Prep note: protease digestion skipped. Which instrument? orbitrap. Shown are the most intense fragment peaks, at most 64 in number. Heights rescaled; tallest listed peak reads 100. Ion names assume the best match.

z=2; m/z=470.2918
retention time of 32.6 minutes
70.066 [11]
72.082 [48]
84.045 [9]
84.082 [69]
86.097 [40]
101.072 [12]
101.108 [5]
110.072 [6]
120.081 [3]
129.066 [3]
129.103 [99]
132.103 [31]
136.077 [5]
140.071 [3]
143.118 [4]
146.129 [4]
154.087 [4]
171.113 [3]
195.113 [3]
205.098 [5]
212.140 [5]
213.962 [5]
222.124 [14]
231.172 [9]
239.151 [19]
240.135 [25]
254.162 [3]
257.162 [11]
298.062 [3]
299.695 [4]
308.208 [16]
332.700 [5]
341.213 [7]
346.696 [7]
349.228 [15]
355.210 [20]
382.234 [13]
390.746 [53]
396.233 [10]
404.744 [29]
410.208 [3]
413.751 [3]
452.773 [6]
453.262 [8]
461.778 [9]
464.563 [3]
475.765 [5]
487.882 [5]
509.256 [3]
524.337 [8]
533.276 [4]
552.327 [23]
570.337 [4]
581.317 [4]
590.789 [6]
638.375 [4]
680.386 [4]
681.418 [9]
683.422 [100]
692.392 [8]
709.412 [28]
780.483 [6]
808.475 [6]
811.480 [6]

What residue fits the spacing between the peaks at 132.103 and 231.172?
Spacing 99.069 -> valine (V), residue mass 99.068.

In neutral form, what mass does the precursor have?
The value is 938.569 Da, the product of (m/z − 1.00728) and 2.

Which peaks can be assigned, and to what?
132.10 (y1+); 231.17 (y2+); 683.42 (y7+); 811.48 (y8+); 257.16 (b2+); 638.38 (b6+); 709.41 (b7+); 355.21 (b7++); 808.48 (b8+); 404.74 (b8++); 239.15 (b2-H2O+); 240.14 (b2-NH3+); 692.39 (b7-NH3+); 346.70 (b7-NH3++); 396.23 (b8-NH3++); 101.11 (a1+); 681.42 (a7+); 780.48 (a8+); 461.78 (parent-NH3++); 129.07 (int GA); 143.12 (int AV-CO); 171.11 (int AV); 254.16 (int PR); 552.33 (int PRGAAV); 70.07 (imm(P)); 72.08 (imm(V)); 84.05 (imm(Q-NH3)); 84.08 (imm(K-NH3)); 86.10 (imm(L/I)); 101.07 (imm(Q))

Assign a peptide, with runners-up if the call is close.
KQPRGAAVL, very strong, 99%

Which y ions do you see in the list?
y1, y2, y7 and y8.

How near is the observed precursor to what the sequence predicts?
theoretical_mz=470.2904; error=+3.1 ppm.